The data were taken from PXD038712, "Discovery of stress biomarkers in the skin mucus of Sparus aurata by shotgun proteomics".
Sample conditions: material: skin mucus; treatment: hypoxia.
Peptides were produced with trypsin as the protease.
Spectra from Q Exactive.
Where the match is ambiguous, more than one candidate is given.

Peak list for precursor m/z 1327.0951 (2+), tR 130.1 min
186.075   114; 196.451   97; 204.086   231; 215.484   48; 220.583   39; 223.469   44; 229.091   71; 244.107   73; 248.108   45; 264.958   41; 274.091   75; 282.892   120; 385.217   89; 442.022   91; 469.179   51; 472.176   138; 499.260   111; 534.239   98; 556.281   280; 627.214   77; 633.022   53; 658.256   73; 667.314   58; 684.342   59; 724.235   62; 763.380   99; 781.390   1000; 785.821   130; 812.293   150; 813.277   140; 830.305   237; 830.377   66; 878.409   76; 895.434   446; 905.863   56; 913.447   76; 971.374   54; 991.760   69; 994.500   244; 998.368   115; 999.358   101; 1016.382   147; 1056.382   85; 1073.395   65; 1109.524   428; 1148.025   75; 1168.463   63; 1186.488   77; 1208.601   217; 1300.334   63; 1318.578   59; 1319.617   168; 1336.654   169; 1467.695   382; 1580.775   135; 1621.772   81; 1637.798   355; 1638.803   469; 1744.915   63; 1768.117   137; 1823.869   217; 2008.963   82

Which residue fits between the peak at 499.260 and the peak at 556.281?
Peak-to-peak difference 57.021; matches glycine (G), residue mass 57.021.

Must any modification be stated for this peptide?
No, nothing to report.

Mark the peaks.
y3 +HTK = 385.217, y5 +GG = 499.260, y6 +G = 556.281, y7 +Q = 684.342, y8 +P = 781.390, y9 +N = 895.434, y10 +V = 994.500, y11 +D = 1109.524, y12 +V = 1208.601, y13 +Q = 1336.654, y14 +M = 1467.695, y15 +L = 1580.775, y16 +G = 1637.798, y17 +W = 1823.869, y19 +NA = 2008.963, y23²⁺ = 1148.025, b9 = 830.305, b10 +W = 1016.382, b11 +G = 1073.395, b12 +L = 1186.488, y7-NH3 = 667.314, y8-H2O = 763.380, y9-NH3 = 878.409, y13-NH3 = 1319.617, b7-H2O = 627.214, b9-H2O = 812.293, b9-NH3 = 813.277, b10-H2O = 998.368, b10-NH3 = 999.358, b11-NH3 = 1056.382, b12-H2O = 1168.463, prec-NH3²⁺ = 1318.578, internal-GGN = 229.091, internal-GW = 244.107, internal-PQGGGH = 534.239, y16 iso1 = 1638.803

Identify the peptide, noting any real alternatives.
  DGWGDGGNAWGLMQVDVNPQGGGHTK: very high, 99%

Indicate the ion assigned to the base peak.
For m/z 781.390, the assignment is y8: the last 8 residues (PQGGGHTK), charge 1+.